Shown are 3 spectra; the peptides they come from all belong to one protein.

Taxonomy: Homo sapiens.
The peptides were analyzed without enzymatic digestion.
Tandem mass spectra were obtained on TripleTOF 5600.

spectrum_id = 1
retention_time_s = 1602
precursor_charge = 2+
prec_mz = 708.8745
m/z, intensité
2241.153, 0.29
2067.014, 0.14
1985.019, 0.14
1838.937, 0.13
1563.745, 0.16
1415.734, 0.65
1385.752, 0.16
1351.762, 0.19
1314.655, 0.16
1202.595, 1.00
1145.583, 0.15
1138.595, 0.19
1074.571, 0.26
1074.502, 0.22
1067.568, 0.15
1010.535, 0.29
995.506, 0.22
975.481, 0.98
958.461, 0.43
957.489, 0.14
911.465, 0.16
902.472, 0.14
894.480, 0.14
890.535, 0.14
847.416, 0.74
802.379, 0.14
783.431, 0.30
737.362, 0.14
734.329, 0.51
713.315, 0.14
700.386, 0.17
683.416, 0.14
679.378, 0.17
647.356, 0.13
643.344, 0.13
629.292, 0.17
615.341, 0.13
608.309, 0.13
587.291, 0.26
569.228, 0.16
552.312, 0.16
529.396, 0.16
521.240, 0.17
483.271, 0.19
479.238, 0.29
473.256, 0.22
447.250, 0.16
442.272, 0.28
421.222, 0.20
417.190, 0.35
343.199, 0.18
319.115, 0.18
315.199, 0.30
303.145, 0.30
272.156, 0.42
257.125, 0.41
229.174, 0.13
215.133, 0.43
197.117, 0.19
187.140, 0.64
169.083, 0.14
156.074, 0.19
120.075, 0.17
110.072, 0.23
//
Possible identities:
- TLGAVQIM[+15.9949]NGLFH 0.99
Annotation: y1 156.07 | y2 303.15 | y4 473.26 | y5 587.29 | y6 734.33 | y7 847.42 | y8 975.48 | y9 1074.57 | y10 1145.58 | y11 1202.60 | b2 215.13 | b3 272.16 | b4 343.20 | b5 442.27 | b7 683.42 | y8-CH4SO 911.47 | y8-NH3 958.46 | y9-CH4SO 1010.54 | y11-CH4SO 1138.60 | b6-H2O 552.31 | a2 187.14 | a4 315.20 | immonium H 110.07

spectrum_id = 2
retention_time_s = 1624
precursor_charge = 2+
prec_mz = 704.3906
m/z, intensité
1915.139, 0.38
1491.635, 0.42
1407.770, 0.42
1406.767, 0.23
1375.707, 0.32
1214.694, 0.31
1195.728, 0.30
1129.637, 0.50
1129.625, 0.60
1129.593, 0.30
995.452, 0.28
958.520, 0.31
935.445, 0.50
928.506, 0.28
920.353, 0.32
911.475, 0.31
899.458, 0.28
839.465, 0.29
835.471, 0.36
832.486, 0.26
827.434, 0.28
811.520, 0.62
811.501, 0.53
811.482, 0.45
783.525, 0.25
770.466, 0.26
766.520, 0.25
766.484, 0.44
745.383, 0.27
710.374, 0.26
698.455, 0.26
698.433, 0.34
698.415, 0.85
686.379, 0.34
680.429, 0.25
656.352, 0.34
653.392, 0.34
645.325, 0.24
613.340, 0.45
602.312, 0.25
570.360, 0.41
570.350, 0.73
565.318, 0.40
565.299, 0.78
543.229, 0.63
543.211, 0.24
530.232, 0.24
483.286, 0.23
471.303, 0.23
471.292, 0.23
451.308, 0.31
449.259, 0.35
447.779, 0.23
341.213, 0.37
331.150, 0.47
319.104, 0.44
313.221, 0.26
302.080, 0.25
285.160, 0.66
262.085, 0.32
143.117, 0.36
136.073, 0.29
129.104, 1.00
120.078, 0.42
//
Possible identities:
- KTLGAVQIM[+15.9949]NGLF 0.99
Annotation: b5 471.29 | b6 570.36 | b7 698.42 | b8 811.50 | b9 958.52 | b11 1129.59 | b11^2+ 565.30 | b12-NH3^2+ 613.34 | parent 1407.77 | internal-M[+15.9949]NG 319.10 | internal-VQI 341.21 | immonium F 120.08

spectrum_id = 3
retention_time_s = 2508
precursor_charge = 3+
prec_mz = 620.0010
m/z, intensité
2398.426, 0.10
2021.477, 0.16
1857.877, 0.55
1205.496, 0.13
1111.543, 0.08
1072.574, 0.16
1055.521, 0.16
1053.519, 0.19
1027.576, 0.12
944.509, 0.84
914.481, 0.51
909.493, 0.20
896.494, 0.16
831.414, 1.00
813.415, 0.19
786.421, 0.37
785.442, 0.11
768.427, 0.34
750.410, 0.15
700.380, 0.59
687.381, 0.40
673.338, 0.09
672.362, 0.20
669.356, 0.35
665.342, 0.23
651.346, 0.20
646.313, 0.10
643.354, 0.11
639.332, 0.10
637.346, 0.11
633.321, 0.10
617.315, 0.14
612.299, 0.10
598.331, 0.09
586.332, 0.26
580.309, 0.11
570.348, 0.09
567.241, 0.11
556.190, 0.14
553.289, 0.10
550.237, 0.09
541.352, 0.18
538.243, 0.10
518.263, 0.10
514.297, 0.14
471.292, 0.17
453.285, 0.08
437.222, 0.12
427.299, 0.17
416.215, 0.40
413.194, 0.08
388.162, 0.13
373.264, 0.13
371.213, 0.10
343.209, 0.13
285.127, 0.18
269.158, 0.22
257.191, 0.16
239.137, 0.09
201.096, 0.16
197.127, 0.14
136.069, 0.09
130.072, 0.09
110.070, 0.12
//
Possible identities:
- ESKTLGAVQIMNGLFHI 0.99
Annotation: y2 269.16 | y3 416.22 | y5 586.33 | y6 700.38 | y7 831.41 | y8 944.51 | y9 1072.57 | b7 687.38 | b8 786.42 | b9 914.48 | b10 1027.58 | b10^2+ 514.30 | b13^2+ 665.34 | y9-NH3 1055.52 | b6-H2O 598.33 | b7-H2O 669.36 | b8-H2O 768.43 | b9-H2O 896.49 | immonium H 110.07

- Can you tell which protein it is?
  B-lymphocyte antigen CD20 (MS4A1, P11836).

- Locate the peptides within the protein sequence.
  ESKTLGAVQIMNGLFHI (48-64), KTLGAVQIMNGLF (50-62), TLGAVQIMNGLFH (51-63).

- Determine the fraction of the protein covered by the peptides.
  In residues: 17 of 297, or 6%.